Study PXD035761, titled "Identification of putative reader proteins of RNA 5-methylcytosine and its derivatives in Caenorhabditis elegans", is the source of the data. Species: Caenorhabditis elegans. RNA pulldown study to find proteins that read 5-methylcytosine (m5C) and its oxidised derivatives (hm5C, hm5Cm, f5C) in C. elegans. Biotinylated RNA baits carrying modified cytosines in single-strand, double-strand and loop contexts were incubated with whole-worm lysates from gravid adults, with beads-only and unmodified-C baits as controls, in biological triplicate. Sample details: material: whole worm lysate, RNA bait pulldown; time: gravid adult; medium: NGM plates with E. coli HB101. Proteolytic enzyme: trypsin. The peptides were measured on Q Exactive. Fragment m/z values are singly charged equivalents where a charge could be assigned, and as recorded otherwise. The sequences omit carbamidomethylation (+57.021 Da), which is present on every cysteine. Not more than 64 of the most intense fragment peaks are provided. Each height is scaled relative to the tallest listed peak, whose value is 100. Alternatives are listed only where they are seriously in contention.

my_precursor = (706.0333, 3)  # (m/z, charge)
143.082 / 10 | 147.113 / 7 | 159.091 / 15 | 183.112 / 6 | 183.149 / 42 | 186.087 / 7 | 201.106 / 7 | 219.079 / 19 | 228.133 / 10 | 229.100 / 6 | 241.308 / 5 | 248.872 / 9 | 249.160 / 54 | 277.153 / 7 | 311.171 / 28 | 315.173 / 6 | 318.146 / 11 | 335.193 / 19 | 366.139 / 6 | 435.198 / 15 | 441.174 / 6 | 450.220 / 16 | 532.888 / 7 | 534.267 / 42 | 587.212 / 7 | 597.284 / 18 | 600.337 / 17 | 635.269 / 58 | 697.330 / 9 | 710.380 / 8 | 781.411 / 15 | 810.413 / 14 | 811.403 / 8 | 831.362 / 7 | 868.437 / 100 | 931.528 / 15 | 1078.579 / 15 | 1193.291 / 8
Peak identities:
- 147.113: y1
- 201.106: internal PM-CO
- 229.100: internal PM
- 249.160: a2
- 277.153: b2
- 335.193: y3
- 435.198: internal PEHA
- 450.220: y4
- 534.267: internal PEHAV
- 597.284: y5
- 710.380: y6
- 781.411: y7
- 810.413: b7
- 868.437: y8
- 1078.579: y10
Ranked matches:
  YIPEHAVPMPISALFN(+0.98)STK (99%)
Mods: deamidation on N16
Precursor mass error: +3.3 ppm
Explained intensity: 52%
Species: Caenorhabditis elegans
Residues whose order the peaks leave open: Y1-I2, P3-V7, P8-M9, P10-I11, S17-T18